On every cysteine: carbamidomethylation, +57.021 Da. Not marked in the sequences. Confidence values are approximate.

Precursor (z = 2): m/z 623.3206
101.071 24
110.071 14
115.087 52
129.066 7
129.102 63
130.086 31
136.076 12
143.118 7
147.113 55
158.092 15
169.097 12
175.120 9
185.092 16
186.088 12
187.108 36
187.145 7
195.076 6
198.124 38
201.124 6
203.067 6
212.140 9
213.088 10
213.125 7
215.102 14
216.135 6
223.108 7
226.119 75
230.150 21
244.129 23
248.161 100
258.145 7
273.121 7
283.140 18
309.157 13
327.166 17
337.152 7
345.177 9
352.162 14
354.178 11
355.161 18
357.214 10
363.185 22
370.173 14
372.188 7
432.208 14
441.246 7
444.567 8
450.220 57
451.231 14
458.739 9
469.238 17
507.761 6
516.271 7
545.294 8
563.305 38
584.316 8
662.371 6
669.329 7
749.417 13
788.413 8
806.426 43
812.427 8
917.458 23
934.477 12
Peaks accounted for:
101.07,Imm-Q
129.10,y1-H2O+
130.09,y1-NH3+
147.11,y1+
158.09,QG-CO internal
185.09,DP-CO internal
186.09,QG internal
187.11,a2+
198.12,PQ-CO internal
201.12,IS internal
203.07,SD internal
213.09,DP internal
215.10,b2+
226.12,PQ internal
230.15,y2-H2O+
244.13,GSV internal
248.16,y2+
273.12,QGS internal
283.14,PQG internal
345.18,y3-H2O+
357.21,GSVI internal
363.19,y3+
370.17,PQGS internal
372.19,QGSV internal
432.21,y4-H2O+
450.22,y4+
458.74,y9-H2O++
469.24,PQGSV internal
507.76,y10-NH3++
516.27,y10++
545.29,y5-H2O+
563.31,y5+
662.37,y6+
788.41,y8-H2O+
806.43,y8+
917.46,y9-NH3+
934.48,y9+
Suggested sequence: VDPQGSVISDTK (confidence 99%)
Modifications: none; Elemental formula: C52H88N14O21; Share of listed intensity explained: 74%

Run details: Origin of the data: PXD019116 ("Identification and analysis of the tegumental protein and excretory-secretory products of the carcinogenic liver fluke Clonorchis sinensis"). The study covers Rattus norvegicus and Clonorchis sinensis. Recorded for this sample: time: adult stage. Proteins were cut into peptides with trypsin. Which instrument? LTQ Orbitrap Elite.